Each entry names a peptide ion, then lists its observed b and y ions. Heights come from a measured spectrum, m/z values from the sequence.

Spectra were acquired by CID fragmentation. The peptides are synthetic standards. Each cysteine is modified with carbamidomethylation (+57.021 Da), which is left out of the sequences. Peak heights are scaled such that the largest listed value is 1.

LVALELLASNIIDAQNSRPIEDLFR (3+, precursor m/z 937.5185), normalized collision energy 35
    435.271;0.020 (y3)
    523.293;0.020 (y8 2+)
    526.324;0.040 (b5)
    550.298;0.020 (y4)
    566.809;0.020 (y9 2+)
    623.831;0.070 (y10 2+)
    639.408;0.110 (b6)
    687.860;0.030 (y11 2+)
    723.378;0.090 (y12 2+)
    752.492;0.140 (b7)
    780.892;0.230 (y13 2+)
    823.529;0.170 (b8)
    837.434;0.170 (y14 2+)
    889.478;0.040 (y7)
    893.976;0.070 (y15 2+)
    910.561;0.080 (b9)
    950.997;0.360 (y16 2+)
    961.539;0.020 (b18 2+)
    994.513;0.920 (y17 2+)
    1024.604;0.020 (b10)
    1030.032;1.000 (y18 2+)
    1086.574;0.500 (y19 2+)
    1137.688;0.060 (b11)
    1143.116;0.310 (y20 2+)
    1207.637;0.270 (y21 2+)
    1250.772;0.060 (b12)
    1264.179;0.070 (y22 2+)
    1299.698;0.190 (y23 2+)
    1318.718;0.010 (b24 2+)
    1365.799;0.020 (b13)

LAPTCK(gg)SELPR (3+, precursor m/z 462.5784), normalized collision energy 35
    185.128;0.070 (b2)
    385.256;0.020 (y3)
    501.240;0.010 (b8 2+)
    601.330;1.000 (y5)
    636.822;0.020 (y10 2+)

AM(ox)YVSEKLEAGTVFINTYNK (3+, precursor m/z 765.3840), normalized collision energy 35
    219.080;0.020 (b2)
    261.156;0.060 (y2)
    263.137;0.020 (y4 2+)
    320.158;0.020 (y5 2+)
    376.701;0.020 (y6 2+)
    382.143;0.070 (b3)
    413.194;0.080 (b7 2+)
    424.219;0.090 (y3)
    450.235;0.040 (y7 2+)
    469.736;0.070 (b8 2+)
    481.212;0.130 (b4)
    499.769;0.180 (y8 2+)
    525.267;0.100 (y4)
    534.258;0.070 (b9 2+)
    550.293;0.070 (y9 2+)
    568.244;0.060 (b5)
    569.776;0.110 (b10 2+)
    578.803;0.060 (y10 2+)
    598.287;0.080 (b11 2+)
    614.322;0.030 (y11 2+)
    639.310;0.470 (y5)
    648.811;0.160 (b12 2+)
    678.843;0.090 (y12 2+)
    697.286;0.080 (b6)
    698.345;0.410 (b13 2+)
    735.385;0.130 (y13 2+)
    752.394;0.450 (y6)
    771.879;0.040 (b14 2+)
    799.433;0.060 (y14 2+)
    825.381;0.180 (b7)
    828.421;0.220 (b15 2+)
    863.954;0.040 (y15 2+)
    885.443;0.190 (b16 2+)
    899.462;1.000 (y7)
    907.470;0.170 (y16 2+)
    935.966;0.120 (b17 2+)
    938.465;0.110 (b8)
    957.004;0.050 (y17 2+)
    998.531;0.180 (y8)
    1017.498;0.190 (b18 2+)
    1038.536;0.260 (y18 2+)
    1067.508;0.160 (b9)
    1074.520;0.220 (b19 2+)
    1099.578;0.080 (y9)
    1112.054;0.030 (y19 2+)
    1138.545;0.090 (b10)
    1156.600;0.030 (y10)
    1195.566;0.040 (b11)
    1227.637;0.050 (y11)
    1296.614;0.030 (b12)
    1356.679;0.010 (y12)
    1395.682;0.030 (b13)

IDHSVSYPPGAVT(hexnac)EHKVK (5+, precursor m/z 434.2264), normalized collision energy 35
    147.113;0.020 (y1)
    183.592;0.010 (b3 2+)
    187.642;0.030 (y3 2+)
    227.108;0.020 (b4 2+)
    246.181;0.020 (y2)
    256.171;0.010 (y4 2+)
    276.642;0.020 (b5 2+)
    320.158;0.040 (b6 2+)
    320.692;0.020 (y5 2+)
    348.529;0.020 (y7 3+)
    366.177;0.030 (b3)
    372.208;0.070 (y8 3+)
    374.276;0.030 (y3)
    391.215;0.040 (y9 3+)
    401.690;0.460 (b7 2+)
    423.566;0.080 (y10 3+)
    450.217;0.370 (b8 2+)
    453.209;0.010 (b4)
    455.917;0.200 (y11 3+)
    472.756;0.070 (y6 2+)
    498.743;0.020 (b9 2+)
    510.272;0.110 (y12 3+)
    511.335;0.130 (y4)
    522.290;0.170 (y7 2+)
    527.254;0.180 (b10 2+)
    539.282;0.020 (y13 3+)
    552.278;0.060 (b5)
    557.809;0.230 (y8 2+)
    562.772;0.050 (b11 2+)
    586.320;1.000 (y9 2+)
    598.616;0.020 (b15 3+)
    601.316;0.020 (y15 3+)
    612.306;0.030 (b12 2+)
    634.846;0.580 (y10 2+)
    639.310;0.040 (b6)
    640.378;0.020 (y5)
    641.315;0.030 (b16 3+)
    683.372;0.070 (y11 2+)
    685.344;0.020 (y17 3+)
    802.373;0.190 (b7)

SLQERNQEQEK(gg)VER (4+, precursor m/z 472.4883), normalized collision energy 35
    201.123;0.050 (b2)
    304.162;0.010 (y2)
    403.230;0.020 (y3)
    451.738;0.010 (y6 2+)
    458.225;0.020 (b4)
    477.243;0.010 (y10 3+)
    520.257;0.140 (y11 3+)
    557.268;0.340 (b9 2+)
    562.943;1.000 (y12 3+)
    571.611;0.020 (b13 3+)
    600.638;0.020 (y13 3+)
    637.310;0.010 (y9 2+)

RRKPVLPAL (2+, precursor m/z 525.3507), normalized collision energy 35
    203.139;0.030 (y2)
    300.192;0.340 (y3)
    313.210;0.050 (b2)
    319.216;0.040 (b5 2+)
    375.758;0.360 (b6 2+)
    413.276;0.090 (y4)
    424.285;0.210 (b7 2+)
    441.304;0.110 (b3)
    447.300;0.030 (y8 2+)
    459.803;1.000 (b8 2+)
    609.397;0.050 (y6)
    637.426;0.040 (b5)
    737.492;0.080 (y7)
    750.510;0.150 (b6)
    893.593;0.030 (y8)
    918.600;0.030 (b8)

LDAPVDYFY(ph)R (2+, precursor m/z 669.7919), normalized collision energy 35
    229.118;0.130 (b2)
    300.155;0.110 (b3)
    397.208;0.020 (b4)
    418.149;0.080 (y2)
    496.277;0.110 (b5)
    520.218;0.820 (y7 2+)
    555.736;1.000 (y8 2+)
    565.217;0.220 (y3)
    611.304;0.120 (b6)
    613.250;0.090 (y9 2+)
    728.280;0.230 (y4)
    774.367;0.050 (b7)
    843.307;0.400 (y5)
    921.435;0.040 (b8)
    942.376;0.100 (y6)
    1039.428;0.580 (y7)
    1110.466;0.100 (y8)
    1164.465;0.020 (b9)
    1225.493;0.010 (y9)

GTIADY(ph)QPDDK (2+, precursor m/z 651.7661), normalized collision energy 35
    262.140;0.080 (y2)
    272.160;0.090 (b3)
    343.198;0.170 (b4)
    377.167;0.030 (y3)
    423.157;0.010 (y6 2+)
    458.225;0.100 (b5)
    474.219;0.700 (y4)
    516.190;0.110 (y8 2+)
    572.732;0.690 (y9 2+)
    602.278;0.260 (y5)
    623.255;0.060 (y10 2+)
    701.254;0.090 (b6)
    829.313;0.400 (b7)
    845.308;0.370 (y6)
    926.366;0.010 (b8)
    960.335;0.960 (y7)
    1031.372;1.000 (y8)
    1041.392;0.090 (b9)
    1144.456;0.030 (y9)
    1156.419;0.060 (b10)

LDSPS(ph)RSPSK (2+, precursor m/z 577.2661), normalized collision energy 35
    229.118;0.040 (b2)
    316.150;0.050 (b3)
    331.198;0.090 (y3)
    371.168;0.150 (y6 2+)
    413.203;0.020 (b4)
    418.230;0.080 (y4)
    419.695;0.120 (y7 2+)
    463.211;1.000 (y8 2+)
    504.213;0.020 (b9 2+)
    520.724;0.080 (y9 2+)
    736.303;0.060 (b6)
    741.329;0.020 (y6)
    823.335;0.070 (b7)
    838.382;0.050 (y7)
    925.414;0.020 (y8)
    1007.419;0.030 (b9)

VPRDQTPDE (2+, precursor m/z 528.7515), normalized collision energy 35
    263.087;0.030 (y2)
    349.185;0.010 (b6 2+)
    353.230;0.020 (b3)
    360.140;0.690 (y3)
    397.711;0.020 (b7 2+)
    455.225;0.490 (b8 2+)
    461.188;0.100 (y4)
    468.257;0.040 (b4)
    479.217;0.330 (y8 2+)
    589.246;0.010 (y5)
    596.315;0.110 (b5)
    697.363;1.000 (b6)
    860.374;0.050 (y7)
    909.442;0.070 (b8)
    957.427;0.050 (y8)